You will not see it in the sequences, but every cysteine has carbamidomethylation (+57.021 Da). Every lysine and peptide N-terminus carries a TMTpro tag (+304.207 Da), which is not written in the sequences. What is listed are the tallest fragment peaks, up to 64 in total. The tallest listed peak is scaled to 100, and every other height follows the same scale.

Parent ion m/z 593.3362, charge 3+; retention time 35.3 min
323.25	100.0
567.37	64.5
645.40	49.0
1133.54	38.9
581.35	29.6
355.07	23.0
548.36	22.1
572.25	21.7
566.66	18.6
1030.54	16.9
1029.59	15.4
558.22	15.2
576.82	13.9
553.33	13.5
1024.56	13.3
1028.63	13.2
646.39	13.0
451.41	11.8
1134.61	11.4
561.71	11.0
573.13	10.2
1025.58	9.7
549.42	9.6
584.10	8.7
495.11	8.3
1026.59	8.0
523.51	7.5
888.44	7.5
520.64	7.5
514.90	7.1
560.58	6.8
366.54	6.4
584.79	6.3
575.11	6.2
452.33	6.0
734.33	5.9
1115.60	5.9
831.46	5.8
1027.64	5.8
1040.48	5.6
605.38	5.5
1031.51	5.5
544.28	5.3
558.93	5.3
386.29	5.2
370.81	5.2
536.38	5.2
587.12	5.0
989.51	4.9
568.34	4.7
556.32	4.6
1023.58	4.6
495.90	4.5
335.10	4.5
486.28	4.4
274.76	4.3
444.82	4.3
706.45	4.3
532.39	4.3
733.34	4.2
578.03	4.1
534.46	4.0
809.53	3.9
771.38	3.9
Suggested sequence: GSPVGEGTGSPPK
Match confidence: high
Calculated mass: 1776.9867 Da
Mass error: +0.0 ppm
Intensity explained: 45%
Cleavages seen: 5 of 12
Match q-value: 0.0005
Species: Homo sapiens
What each peak is: y2++ = 274.76 | y3++ or b4++ = 323.25 | b7++ = 444.82 | y1+ = 451.41 | b8-H2O++ = 486.28 | b8++ = 495.11 | y2+ = 548.36 | y2+ isotope = 549.42 | b10-H2O++ or y9-H2O++ = 558.22 | y9++ or b10++ = 567.37 | y3+ or b4+ = 645.40 | b6+ = 831.46 | b7+ = 888.44 | b8+ = 989.51 | b10+ or y9+ = 1133.54

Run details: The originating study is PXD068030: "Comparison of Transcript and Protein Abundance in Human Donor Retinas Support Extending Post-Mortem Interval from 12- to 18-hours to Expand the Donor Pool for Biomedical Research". Derived from Homo sapiens. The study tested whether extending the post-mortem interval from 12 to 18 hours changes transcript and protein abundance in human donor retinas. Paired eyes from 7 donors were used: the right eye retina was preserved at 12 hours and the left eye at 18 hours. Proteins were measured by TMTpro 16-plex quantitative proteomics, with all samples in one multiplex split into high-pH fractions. Recorded for this sample: material: retina (macular punch inferior to fovea); mixed in multiplex: post-mortem interval 12 h and 18 h, 7 donors; fraction: high pH fraction 22% acetonitrile. Proteins were digested with trypsin. Acquisition: CID on Orbitrap Eclipse. The fragment scans are low resolution (about ±0.5 m/z).